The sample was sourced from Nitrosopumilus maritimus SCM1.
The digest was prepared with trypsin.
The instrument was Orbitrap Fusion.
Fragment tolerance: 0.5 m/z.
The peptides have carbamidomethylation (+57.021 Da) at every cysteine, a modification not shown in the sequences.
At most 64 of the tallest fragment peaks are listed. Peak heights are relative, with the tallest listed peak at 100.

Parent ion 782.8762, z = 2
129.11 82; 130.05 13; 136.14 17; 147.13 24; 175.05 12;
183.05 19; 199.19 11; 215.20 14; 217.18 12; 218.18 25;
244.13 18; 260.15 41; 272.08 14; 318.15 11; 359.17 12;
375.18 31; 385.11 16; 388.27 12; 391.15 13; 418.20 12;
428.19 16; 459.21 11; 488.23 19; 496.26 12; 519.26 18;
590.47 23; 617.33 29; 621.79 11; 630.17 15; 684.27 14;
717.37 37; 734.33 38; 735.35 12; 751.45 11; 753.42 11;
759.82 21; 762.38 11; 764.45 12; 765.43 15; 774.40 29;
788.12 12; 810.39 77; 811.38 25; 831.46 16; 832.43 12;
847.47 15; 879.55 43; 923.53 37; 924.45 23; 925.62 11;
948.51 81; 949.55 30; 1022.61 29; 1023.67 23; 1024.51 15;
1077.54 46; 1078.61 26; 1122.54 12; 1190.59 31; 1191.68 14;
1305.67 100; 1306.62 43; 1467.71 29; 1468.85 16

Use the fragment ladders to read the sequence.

Precursor (2+) at m/z 782.8762: neutral mass 1563.738 Da.

y fragments, read from the C-terminus, starting with one water and one proton (19.018):
y1 147.13: +128.11 = K/Q
y2 218.18: +71.05 = A
y? 734.33: +516.15 = a gap (residues unknown)
y? 847.47: +113.14 = L/I
y? 948.51: +101.04 = T
y? 1077.54: +129.03 = E
y? 1190.59: +113.05 = L/I
y? 1305.67: +115.08 = D
Delta (MH+ - last y): 259.08 = a gap that fits C(+57.02) + V, or K/Q + M (order open)

b ions: N-terminus first, starting mass one proton (1.007):
b2 260.15: +259.14 = a gap that fits C(+57.02) + V, or K/Q + M (order open)
b3 375.18: +115.03 = D
b4 488.23: +113.05 = L/I
b5 617.33: +129.10 = E
b7 831.46: +214.13 = a gap that fits D + V, or L/I + T (order open)

Result: (259.14 Da)DLETL(516.15 Da)A(K/Q), incomplete where a mass is shown. Mass does not tell L from I, so L stands for either.

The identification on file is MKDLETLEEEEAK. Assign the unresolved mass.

259.14 = MK (calculated 259.135)
516.15 = EEEE (calculated 516.170)
Peptide mass: 1563.734 Da (calculated).

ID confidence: very high, 99%
Explained peaks: y11 (1305.67), y1-H2O (129.11), y8 (948.51), y9 (1077.54), y11 13C (1306.62), b2 (260.15), y6 (734.33), y12^2 (717.37), y10 (1190.59), b3 (375.18), y8 13C (949.55), b5 (617.33), y9 13C (1078.61), y2 (218.18), y1 (147.13), b4 (488.23), b7 (831.46), y7 (847.47), y10 13C (1191.68), y6 13C (735.35), y4-NH3 (459.21)